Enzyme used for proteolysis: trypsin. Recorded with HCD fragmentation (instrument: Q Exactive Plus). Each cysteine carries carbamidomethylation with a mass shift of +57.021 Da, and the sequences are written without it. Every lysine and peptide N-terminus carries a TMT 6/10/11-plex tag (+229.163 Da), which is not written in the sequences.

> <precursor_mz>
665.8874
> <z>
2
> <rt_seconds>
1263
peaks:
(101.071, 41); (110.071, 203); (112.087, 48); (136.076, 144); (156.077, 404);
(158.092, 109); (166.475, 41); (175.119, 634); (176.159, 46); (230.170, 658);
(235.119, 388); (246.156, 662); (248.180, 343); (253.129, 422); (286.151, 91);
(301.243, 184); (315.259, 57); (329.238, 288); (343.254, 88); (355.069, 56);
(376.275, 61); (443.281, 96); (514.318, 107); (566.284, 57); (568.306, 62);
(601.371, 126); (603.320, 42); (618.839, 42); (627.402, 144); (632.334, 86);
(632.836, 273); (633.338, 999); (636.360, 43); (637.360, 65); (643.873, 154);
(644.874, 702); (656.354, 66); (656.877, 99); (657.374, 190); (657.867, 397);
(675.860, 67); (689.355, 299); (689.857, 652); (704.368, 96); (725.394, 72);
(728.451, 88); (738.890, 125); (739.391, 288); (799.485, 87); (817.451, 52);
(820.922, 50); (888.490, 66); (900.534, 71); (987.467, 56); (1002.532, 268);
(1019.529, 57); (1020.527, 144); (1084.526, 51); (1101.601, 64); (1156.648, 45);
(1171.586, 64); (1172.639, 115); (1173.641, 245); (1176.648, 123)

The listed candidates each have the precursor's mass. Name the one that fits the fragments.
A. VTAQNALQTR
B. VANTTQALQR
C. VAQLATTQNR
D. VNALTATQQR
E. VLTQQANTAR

Answer: D

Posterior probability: 99%
What each peak is: 101.071 -> Imm-Q, 112.087 -> Imm-R-NH3, 158.092 -> y1-NH3, 175.119 -> y1, 230.170 -> intact tag, 286.151 -> y2-NH3, 301.243 -> a1, 329.238 -> b1, 443.281 -> b2, 514.318 -> b3, 603.320 -> y5, 627.402 -> b4, 656.877 -> parent-H2O²⁺, 657.374 -> parent-NH3²⁺, 704.368 -> y6, 728.451 -> b5, 799.485 -> b6, 817.451 -> y7, 888.490 -> y8, 900.534 -> b7, 1002.532 -> y9, 1156.648 -> b9